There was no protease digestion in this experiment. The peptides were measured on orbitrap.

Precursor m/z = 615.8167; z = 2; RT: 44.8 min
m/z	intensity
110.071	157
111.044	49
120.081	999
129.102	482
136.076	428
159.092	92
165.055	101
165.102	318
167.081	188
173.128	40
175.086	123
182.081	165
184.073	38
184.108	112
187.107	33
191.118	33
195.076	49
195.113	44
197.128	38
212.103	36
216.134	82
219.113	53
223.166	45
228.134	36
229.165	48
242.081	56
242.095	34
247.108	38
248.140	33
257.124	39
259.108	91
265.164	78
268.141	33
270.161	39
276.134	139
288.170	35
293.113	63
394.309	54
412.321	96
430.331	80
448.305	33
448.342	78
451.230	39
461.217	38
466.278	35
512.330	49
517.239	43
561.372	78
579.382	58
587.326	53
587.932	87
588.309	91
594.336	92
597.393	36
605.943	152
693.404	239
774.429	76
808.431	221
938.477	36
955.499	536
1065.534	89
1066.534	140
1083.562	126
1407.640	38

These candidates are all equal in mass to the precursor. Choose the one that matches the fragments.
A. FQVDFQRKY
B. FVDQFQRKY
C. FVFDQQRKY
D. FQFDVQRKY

Final answer: D, FQFDVQRKY.

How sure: 0.99
Ions assigned: 182.081 y1; 466.278 y3; 594.336 y4; 693.404 y5; 808.431 y6; 955.499 y7; 1083.562 y8; 276.134 b2; 938.477 y7-NH3; 1066.534 y8-NH3; 259.108 b2-NH3; 248.140 a2; 228.134 internal VQ; 512.330 internal VQRK; 120.081 imm(F); 136.076 imm(Y)